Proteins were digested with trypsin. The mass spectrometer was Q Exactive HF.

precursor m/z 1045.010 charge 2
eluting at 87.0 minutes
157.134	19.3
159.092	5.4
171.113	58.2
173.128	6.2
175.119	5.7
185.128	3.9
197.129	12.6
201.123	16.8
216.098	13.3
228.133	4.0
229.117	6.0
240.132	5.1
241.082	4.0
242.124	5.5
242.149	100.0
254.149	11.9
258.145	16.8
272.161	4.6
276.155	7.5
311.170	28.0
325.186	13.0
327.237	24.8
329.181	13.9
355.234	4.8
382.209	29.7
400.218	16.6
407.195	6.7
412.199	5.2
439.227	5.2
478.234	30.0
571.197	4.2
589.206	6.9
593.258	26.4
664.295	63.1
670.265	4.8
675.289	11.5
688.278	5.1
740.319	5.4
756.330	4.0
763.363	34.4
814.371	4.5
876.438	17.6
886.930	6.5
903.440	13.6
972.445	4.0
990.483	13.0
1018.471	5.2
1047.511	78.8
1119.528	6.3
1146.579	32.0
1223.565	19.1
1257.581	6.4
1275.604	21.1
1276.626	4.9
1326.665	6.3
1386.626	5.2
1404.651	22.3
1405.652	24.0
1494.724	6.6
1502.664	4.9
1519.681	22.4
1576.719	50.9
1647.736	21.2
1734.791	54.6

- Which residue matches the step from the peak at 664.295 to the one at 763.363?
  Measured gap 99.068 versus residue mass 99.068: a match to valine (V).

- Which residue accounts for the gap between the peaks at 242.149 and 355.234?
  A residue mass of 113.084, that of leucine or isoleucine (L/I), matches the observed gap of 113.085.

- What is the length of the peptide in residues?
  Residues: 21.

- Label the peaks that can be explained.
  y2 = 276.155 | y3 = 407.195 | y4 = 478.234 | y5 = 593.258 | y6 = 664.295 | y7 = 763.363 | y8 = 876.438 | y9 = 990.483 | y10 = 1047.511 | y11 = 1146.579 | y12 = 1275.604 | y13 = 1404.651 | y14 = 1519.681 | y15 = 1576.719 | y16 = 1647.736 | y17 = 1734.791 | b2 = 171.113 | b3 = 242.149 | b4 = 355.234 | b14 = 1326.665 | y2-H2O = 258.145 | y14-NH3 = 1502.664 | a4 = 327.237 | internal AI-CO = 157.134 | internal IS-CO = 173.128 | internal AI = 185.128 | internal IS = 201.123 | internal SAG = 216.098 | internal NL = 228.133 | internal EV = 229.117 | internal AIS-H2O = 254.149 | internal AIS = 272.161 | internal ISAG = 329.181 | y13 isotope = 1405.652

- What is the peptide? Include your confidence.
    VAAISAGDEEVGNLVADAMEK (99%)

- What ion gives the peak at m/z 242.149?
  The peak at m/z 242.149 comes from b3, that is, the first 3 residues (VAA), charge 1+.

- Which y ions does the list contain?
  y2, y3, y4, y5, y6, y7, y8, y9, y10, y11, y12, y13, y14, y15, y16 and y17.

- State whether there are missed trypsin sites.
  Missed sites: 0.